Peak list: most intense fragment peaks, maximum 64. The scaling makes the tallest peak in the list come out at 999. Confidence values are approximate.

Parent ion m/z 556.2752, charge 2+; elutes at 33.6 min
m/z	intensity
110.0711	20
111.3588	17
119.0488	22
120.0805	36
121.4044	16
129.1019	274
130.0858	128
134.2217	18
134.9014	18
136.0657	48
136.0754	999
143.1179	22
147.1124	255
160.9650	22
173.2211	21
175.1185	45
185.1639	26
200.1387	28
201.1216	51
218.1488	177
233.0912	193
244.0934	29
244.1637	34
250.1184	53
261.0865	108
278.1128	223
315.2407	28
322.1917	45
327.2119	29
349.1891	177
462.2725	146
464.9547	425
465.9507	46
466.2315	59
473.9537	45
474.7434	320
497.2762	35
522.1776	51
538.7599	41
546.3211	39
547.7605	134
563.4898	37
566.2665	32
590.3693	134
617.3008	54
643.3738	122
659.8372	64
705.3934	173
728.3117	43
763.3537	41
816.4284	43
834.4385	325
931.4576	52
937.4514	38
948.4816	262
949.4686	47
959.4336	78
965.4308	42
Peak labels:
- 147.1124: y1
- 218.1488: y2
- 349.1891: y3
- 462.2725: y4
- 590.3693: y5
- 705.3934: y6
- 834.4385: y7
- 948.4816: y8
- 474.7434: y8^2+
- 278.1128: b2
- 522.1776: b4
- 763.3537: b6
- 965.4308: b8
- 129.1019: y1-H2O
- 130.0858: y1-NH3
- 200.1387: y2-H2O
- 201.1216: y2-NH3
- 816.4284: y7-H2O
- 931.4576: y8-NH3
- 466.2315: y8-NH3^2+
- 261.0865: b2-NH3
- 250.1184: a2
- 547.7605: prec-NH3^2+
- 244.0934: internal NE
- 136.0754: Y immonium
First choice: YNEDKLMAK, probability 0.99
Chemical formula: C48H78N12O16S
Calculated monoisotopic mass: 1110.5379 Da
Precursor error: -1.9 ppm
Backbone bonds with an ion: 8 of 8
Neutral mass: 1110.536 Da

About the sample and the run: The material is from Homo sapiens. Method used for fragmentation: HCD.